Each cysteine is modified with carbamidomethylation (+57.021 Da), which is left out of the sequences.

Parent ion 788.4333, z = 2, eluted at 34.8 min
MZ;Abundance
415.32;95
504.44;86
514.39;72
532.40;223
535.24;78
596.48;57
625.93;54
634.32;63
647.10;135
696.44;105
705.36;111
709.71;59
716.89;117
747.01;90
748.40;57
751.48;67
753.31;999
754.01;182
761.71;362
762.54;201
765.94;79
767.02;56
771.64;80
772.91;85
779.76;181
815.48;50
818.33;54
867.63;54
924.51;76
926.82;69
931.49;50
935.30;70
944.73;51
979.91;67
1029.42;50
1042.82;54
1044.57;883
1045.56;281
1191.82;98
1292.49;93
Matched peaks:
mz,ion
535.24,y4
634.32,y5 +V
705.36,y6 +A
818.33,y7 +I
1044.57,y9 +PE
1191.82,y10 +F
596.48,y10²⁺
1292.49,y11 +T
647.10,y11²⁺
696.44,y12²⁺ +V
532.40,b5
514.39,b5-H2O
924.51,b9-H2O
504.44,a5
779.76,precursor-H2O²⁺
1045.56,y9+i
Peptide call: LAVTFPEIAVMQTR, firm, 99%
Formula: C71H118N18O20S; Calculated monoisotopic mass: 1574.8490 Da; Error: +1.9 ppm; Matched intensity: 46%; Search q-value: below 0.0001; Precursor neutral mass: 1574.852 Da; Order taken from the database: L1-A2, P6-E7, M11-R14

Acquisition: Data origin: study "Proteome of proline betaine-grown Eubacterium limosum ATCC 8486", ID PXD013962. This sample is of Eubacterium limosum origin. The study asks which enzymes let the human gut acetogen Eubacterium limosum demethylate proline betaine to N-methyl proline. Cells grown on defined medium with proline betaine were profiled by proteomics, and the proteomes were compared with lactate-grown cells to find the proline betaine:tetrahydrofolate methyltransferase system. Sample conditions: strain: ATCC 8486; material: cells; medium: defined medium with 50 mM proline betaine; treatment: growth substrate proline betaine. Proteolysis was carried out with trypsin. Measured on Orbitrap Fusion. Fragment tolerance: 0.5 m/z.